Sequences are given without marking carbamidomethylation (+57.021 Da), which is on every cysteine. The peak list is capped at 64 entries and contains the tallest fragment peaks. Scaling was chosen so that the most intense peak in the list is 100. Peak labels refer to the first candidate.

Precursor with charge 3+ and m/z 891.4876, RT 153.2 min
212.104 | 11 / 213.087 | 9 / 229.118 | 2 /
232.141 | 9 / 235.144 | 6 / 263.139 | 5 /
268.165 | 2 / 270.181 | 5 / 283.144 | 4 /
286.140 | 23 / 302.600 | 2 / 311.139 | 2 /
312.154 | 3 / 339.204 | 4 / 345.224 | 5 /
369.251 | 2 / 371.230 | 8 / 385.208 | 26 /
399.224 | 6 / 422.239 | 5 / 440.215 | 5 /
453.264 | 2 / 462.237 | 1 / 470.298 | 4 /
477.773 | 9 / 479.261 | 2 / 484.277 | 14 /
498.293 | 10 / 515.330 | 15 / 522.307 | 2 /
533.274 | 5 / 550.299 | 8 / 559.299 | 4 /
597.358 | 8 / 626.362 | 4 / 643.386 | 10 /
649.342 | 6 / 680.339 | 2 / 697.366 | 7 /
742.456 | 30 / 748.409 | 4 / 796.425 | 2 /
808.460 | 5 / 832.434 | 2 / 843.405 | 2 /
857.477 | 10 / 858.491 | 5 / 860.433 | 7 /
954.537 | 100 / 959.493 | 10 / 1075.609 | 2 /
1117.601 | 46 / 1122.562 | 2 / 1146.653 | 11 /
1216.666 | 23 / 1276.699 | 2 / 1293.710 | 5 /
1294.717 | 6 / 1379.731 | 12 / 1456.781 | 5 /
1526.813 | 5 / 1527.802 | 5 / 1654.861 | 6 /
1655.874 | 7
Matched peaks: y2 +GR at 232.141, y3 +L at 345.224, y5 +GL at 515.330, y6 +Q at 643.386, y7 +V at 742.456, y8 +D at 857.477, y9 +P at 954.537, y9^2 at 477.773, y10 +Y at 1117.601, y10^2 at 559.299, y11 +V at 1216.666, y12 +Y at 1379.731, y13 +F at 1526.813, y15 +GA at 1654.861, b2 +ID at 229.118, b3 +G at 286.140, b4 +L at 399.224, b5 +V at 498.293, b6 +V at 597.358, b8 +PN at 808.460, b11 +PLG at 1075.609, b12 +A at 1146.653, b13 +F at 1293.710, b14 +Y at 1456.781, y6-NH3 at 626.362, y10-H2O^2 at 550.299, b13-NH3 at 1276.699, a4 at 371.230, a5 at 470.298, int PN at 212.104, int PD at 213.087, int YV-CO at 235.144, int YV at 263.139, int PLG at 268.165, int GLV at 270.181, int FY-CO at 283.144, int FY at 311.139, int PDV at 312.154, int PLGA at 339.204, int GLVV at 369.251, int DGLV at 385.208, int PNPL at 422.239, int PDVQ at 440.215, int PNPLG at 479.261, b13 13C at 1294.717, y15 13C at 1655.874
Top candidate: IDGLVVPNPLGAFYVYPDVQGLLGR (very high, 99%)
Elemental formula: C126H194N30O34 | Theoretical neutral mass: 2671.4374 Da | Precursor mass error: +1.3 ppm | Share of listed intensity explained: 86% | Bond coverage: 19 of 24 | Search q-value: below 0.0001 | Observed mass: 2671.441 Da

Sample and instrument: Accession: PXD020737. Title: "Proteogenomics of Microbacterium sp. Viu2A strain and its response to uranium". Sample source (organism): Microbacterium sp. Sample details: strain: Viu2A. The protein sample was treated with trypsin for digestion. Data acquired on Q Exactive HF.